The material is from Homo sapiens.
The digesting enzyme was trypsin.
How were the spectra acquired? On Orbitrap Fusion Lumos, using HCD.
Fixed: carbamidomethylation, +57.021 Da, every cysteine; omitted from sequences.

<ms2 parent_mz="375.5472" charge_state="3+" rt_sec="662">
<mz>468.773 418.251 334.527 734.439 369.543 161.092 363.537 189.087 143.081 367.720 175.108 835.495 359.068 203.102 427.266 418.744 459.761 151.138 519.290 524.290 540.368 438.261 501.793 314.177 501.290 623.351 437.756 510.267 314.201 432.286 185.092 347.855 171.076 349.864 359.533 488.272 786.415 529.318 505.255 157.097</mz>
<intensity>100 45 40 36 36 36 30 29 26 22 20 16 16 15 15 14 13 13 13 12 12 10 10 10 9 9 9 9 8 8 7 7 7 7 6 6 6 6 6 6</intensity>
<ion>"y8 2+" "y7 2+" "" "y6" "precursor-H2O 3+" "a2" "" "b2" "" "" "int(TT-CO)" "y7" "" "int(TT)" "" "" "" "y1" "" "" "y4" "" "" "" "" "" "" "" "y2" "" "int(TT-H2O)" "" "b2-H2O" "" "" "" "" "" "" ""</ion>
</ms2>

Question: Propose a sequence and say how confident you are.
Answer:
1) STTTGHLIYK(+4) - high

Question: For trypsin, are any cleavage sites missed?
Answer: No.